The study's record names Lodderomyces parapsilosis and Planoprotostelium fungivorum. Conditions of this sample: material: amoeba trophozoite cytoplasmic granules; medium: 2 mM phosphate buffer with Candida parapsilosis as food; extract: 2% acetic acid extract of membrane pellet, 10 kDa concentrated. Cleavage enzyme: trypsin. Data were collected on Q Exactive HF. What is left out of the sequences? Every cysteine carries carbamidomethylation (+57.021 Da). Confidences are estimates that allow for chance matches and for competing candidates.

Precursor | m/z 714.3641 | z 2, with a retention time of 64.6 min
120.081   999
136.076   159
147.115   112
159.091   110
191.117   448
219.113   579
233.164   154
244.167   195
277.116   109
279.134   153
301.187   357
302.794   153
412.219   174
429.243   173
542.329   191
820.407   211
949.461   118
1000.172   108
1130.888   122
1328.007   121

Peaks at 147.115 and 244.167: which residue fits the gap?
The distance between the peaks is 97.052, which fits the residue mass of proline (P), 97.053.

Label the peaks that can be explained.
147.12 -> y1, 244.17 -> y2, 301.19 -> y3, 429.24 -> y4, 542.33 -> y5, 820.41 -> y7, 949.46 -> y8, 219.11 -> b2, 412.22 -> y4-NH3, 191.12 -> a2, 277.12 -> int(FE), 120.08 -> Imm-F, 136.08 -> Imm-Y

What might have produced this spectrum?
FALFEYDIQGPK, firm